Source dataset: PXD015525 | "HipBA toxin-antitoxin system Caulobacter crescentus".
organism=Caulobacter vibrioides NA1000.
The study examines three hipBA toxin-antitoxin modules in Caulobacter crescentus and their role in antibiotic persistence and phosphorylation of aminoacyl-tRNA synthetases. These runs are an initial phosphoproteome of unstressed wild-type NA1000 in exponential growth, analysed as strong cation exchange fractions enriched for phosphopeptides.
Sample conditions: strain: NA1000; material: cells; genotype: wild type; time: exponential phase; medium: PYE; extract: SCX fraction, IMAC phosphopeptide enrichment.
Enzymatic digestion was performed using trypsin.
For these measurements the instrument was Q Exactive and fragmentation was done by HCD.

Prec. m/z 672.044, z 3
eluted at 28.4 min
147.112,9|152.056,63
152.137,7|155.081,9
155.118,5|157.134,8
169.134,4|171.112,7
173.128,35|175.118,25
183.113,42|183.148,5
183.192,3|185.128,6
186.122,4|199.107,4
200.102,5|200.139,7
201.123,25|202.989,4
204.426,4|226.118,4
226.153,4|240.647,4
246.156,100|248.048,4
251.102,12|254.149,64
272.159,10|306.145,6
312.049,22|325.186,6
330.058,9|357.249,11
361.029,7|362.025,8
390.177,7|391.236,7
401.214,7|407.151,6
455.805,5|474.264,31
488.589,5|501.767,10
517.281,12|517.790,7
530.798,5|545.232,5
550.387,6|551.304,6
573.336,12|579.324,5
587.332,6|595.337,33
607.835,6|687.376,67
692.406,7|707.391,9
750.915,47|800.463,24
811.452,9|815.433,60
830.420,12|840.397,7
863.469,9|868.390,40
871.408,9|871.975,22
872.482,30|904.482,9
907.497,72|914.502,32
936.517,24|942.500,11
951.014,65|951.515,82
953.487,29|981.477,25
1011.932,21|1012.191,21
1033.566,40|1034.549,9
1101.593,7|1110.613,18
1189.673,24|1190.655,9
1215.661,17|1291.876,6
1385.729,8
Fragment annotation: y1 +R at 175.12, y2 +A at 246.16, y4 +LD at 474.26, y5 +V at 573.34, y6 +N at 687.38, y7 +I at 800.46, y8 +N at 914.50, y10 +PV at 1110.61, y12²⁺ +RF at 707.39, y13²⁺ +S at 750.92, y14²⁺ +E at 815.43, y15²⁺ +L at 871.98, y16²⁺ +A at 907.50, y17²⁺ +S at 951.01, b2 +LS at 201.12, b3 +A at 272.16, b8 at 904.48, b11²⁺ +PVN at 607.84, y15-NH3²⁺ at 863.47, y17-NH3²⁺ at 942.50, b2-H2O at 183.11, b3-H2O at 254.15, a2 at 173.13, internal-AL-CO at 157.13, internal-AL at 185.13, y15²⁺ iso1 at 872.48, y17²⁺ iso1 at 951.52
Proposed peptide: LSALESRFPVNINVLDAR
ID confidence: 0.99
Mods: none; Molecular formula: C89H148N26O27; Intensity explained: 57%; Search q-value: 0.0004
Probable co-eluting peptide: RDYQSFAIPGVASTFNLK/3 at m/z 672.02, with y1 at 147.11, b7 at 868.39, y9 at 936.52, b8 at 981.48, y10 at 1033.57